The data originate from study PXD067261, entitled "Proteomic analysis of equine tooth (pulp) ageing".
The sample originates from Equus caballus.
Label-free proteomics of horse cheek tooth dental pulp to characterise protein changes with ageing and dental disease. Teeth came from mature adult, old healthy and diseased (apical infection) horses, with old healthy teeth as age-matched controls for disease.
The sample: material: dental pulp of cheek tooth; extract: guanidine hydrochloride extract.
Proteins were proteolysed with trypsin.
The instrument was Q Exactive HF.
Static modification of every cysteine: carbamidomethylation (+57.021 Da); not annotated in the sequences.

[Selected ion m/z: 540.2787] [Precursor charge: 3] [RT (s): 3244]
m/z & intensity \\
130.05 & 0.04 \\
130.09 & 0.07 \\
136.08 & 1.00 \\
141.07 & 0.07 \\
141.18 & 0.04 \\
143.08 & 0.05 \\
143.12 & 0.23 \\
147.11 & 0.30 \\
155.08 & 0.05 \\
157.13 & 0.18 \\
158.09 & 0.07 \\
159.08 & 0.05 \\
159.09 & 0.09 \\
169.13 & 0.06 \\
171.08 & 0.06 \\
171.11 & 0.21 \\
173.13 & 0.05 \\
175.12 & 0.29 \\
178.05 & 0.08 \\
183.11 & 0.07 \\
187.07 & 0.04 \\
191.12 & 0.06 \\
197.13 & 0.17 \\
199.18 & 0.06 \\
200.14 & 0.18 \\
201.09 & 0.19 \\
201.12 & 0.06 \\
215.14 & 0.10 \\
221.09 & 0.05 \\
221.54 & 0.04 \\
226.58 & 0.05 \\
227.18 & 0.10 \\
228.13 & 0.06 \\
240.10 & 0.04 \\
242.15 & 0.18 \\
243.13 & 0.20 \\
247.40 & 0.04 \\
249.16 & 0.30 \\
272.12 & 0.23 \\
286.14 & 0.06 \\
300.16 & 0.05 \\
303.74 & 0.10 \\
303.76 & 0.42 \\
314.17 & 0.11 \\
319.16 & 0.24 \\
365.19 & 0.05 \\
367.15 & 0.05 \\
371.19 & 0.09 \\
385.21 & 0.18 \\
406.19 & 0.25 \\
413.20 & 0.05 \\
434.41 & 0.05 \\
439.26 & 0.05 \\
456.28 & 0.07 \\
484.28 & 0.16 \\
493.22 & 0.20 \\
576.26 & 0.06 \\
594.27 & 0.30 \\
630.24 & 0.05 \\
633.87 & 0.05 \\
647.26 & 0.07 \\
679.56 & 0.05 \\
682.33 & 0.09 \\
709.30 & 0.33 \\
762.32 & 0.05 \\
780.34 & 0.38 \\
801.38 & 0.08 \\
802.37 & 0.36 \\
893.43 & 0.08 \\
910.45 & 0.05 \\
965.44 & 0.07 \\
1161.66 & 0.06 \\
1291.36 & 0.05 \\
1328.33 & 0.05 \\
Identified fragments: 147.11 -> y1; 319.16 -> y3; 406.19 -> y4; 493.22 -> y5; 594.27 -> y6; 709.30 -> y7; 780.34 -> y8; 893.43 -> y9; 171.11 -> b2; 242.15 -> b3; 371.19 -> b4; 484.28 -> b5; 130.09 -> y1-NH3; 576.26 -> y6-H2O; 762.32 -> y8-H2O; 143.12 -> a2; 456.28 -> a5; 272.12 -> int AAE; 300.16 -> int IAD; 314.17 -> int AEI; 385.21 -> int AAEI
Best candidate: VAAEILEIADTSSGDK [99%]
Modified residues: none
Monoisotopic mass: 1617.8097 Da
Explained intensity: 39%
Bond coverage: 12 of 15
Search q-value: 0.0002
Source protein: Annexin (ANXA6, A0A3Q2HQZ9)
Species: Equus caballus
Neutral mass: 1617.814 Da
Order not shown by the fragments: V1-A2, L6-E7, G14-D15